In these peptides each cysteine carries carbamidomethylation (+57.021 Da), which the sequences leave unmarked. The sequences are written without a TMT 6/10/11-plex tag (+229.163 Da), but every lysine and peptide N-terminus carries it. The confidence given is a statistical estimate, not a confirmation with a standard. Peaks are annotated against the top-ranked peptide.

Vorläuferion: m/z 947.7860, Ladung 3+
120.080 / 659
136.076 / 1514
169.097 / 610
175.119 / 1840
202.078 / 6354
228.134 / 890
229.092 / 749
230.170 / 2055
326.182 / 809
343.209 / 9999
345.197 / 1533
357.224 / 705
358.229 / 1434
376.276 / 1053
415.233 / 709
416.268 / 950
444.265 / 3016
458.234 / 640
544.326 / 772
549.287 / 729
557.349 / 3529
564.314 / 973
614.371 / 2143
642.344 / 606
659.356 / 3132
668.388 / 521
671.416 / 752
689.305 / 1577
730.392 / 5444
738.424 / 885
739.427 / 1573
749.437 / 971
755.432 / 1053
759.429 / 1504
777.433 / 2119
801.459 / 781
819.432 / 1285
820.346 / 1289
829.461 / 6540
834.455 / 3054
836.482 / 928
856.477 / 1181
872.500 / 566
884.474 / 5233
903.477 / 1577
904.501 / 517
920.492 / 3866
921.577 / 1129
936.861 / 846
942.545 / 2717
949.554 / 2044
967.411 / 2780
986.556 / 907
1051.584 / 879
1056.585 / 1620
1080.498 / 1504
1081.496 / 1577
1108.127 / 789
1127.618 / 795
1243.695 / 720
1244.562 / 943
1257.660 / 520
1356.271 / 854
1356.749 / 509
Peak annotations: 175.119 (y1); 343.209 (y3); 458.234 (y4); 689.305 (y6); 820.346 (y7); 967.411 (y8); 1080.498 (y9); 544.326 (b3); 659.356 (b4); 730.392 (b5); 829.461 (b6); 942.545 (b7); 1056.585 (b8); 1127.618 (b9); 326.182 (y3-NH3); 120.080 (F immonium); 136.076 (Y immonium); 230.170 (whole tag); 1081.496 (y9 M+1)
Suggested sequence: NSIDAVLNAENNNYIFMCADPAR
Probability correct: 99%
Modifications: only the fixed ones; Molecular formula: C118[13C]4H190N33[15N]O40S2; Share of listed intensity explained: 42%; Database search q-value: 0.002; Protein match: Endolytic murein transglycosylase (mltG, A0A411DM23); Residues: 289-311; Observed mass: 2840.336 Da

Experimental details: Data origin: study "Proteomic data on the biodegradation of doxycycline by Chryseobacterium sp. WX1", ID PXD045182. Sample from Chryseobacterium sp. P567. Recorded for this sample: strain: WX1; material: cells; time: 24 h; medium: doxycycline degradation medium. Proteins were cut into peptides with trypsin. MS2 spectra: HCD, acquired on Orbitrap Exploris 480.